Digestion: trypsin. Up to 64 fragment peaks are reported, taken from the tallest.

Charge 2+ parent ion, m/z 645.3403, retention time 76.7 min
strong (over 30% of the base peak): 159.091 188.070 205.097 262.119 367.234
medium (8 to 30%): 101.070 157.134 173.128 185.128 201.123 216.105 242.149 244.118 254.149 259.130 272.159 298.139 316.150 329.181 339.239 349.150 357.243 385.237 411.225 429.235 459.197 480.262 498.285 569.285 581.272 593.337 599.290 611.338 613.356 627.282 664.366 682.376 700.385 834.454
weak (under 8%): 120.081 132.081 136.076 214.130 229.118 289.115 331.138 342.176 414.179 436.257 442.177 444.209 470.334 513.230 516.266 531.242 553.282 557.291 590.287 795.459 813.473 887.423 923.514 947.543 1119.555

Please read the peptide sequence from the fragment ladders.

Charge 2+ and m/z 645.3403 put the neutral mass of the precursor at 1288.666 Da.

y ions, from the C-terminus, starting at water plus a proton (19.018):
y1 205.097: +186.079 = W
y2 262.119: +57.022 = G
y3 349.150: +87.031 = S
y5 590.287: +241.137 = possibly L/I + Q
Subtracting the last y ion from MH+: 699.39 = a gap, left open

b series, N-terminal end first, starting from the mass of a proton (1.007):
b2 185.128: +184.121 = possibly A + L/I
b3 272.159: +87.031 = S
b4 385.237: +113.078 = L/I
b6 613.356: +228.119 = possibly D + L/I, or E + V
b7 700.385: +87.029 = S
b8 813.473: +113.088 = L/I

b 813.473 plus y 349.150 differs from the neutral mass plus two protons by 128.06 = Q

Reading, N- to C-terminus: [184.121 Da]SL[228.119 Da]SLQSGW (unresolved stretches are given as masses). L is written for L/I.

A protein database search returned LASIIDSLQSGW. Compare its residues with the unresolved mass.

184.121 = LA (calculated 184.121)
228.119 = ID (calculated 228.111)
Whole peptide: calculated 1288.666 Da, measured 1288.666.

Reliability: 0.99
Peak assignments: 101.070 (imm Q); 157.134 (a2); 159.091 (imm W); 173.128 (SI-CO internal); 185.128 (b2); 201.123 (SI internal); 205.097 (y1); 229.118 (ID internal); 242.149 (LQ internal); 254.149 (b3-H2O); 262.119 (y2); 272.159 (b3); 298.139 (IDS-H2O internal); 316.150 (IDS internal); 329.181 (SLQ internal); 331.138 (y3-H2O); 349.150 (y3); 367.234 (b4-H2O); 385.237 (b4); 429.235 (SIID internal); 444.209 (DSLQ internal); 459.197 (y4-H2O); 590.287 (y5); 613.356 (b6); 682.376 (b7-H2O); 700.385 (b7); 795.459 (b8-H2O); 813.473 (b8); 887.423 (y8-H2O); 923.514 (b9-H2O)